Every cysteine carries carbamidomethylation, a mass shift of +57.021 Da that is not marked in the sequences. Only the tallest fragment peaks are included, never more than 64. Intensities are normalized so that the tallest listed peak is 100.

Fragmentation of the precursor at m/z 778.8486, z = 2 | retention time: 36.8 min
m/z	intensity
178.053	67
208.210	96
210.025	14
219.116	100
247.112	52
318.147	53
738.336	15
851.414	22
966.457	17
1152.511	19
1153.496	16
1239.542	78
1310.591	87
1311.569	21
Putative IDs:
  M[Oxidation]VASGEDLAEAYER [0.90]
Modifications: oxidation on M1; Matched intensity: 68%; Backbone bonds with an ion: 6 of 13; From protein: biotin carboxylase (RAM_21220, A0A9R0NY31); Precursor neutral mass: 1555.683 Da
Interpreted peaks:
ion	m/z
a2	219.116
b2	247.112
b3	318.147
y6	738.336
y7	851.414
y8	966.457
y10	1152.511
y11	1239.542
y12	1310.591

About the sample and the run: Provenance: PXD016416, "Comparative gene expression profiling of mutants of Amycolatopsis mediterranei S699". Sample organism: Amycolatopsis mediterranei S699. The sample: material: cells. Digestion was done with trypsin. Measurements were performed with Q Exactive as the instrument.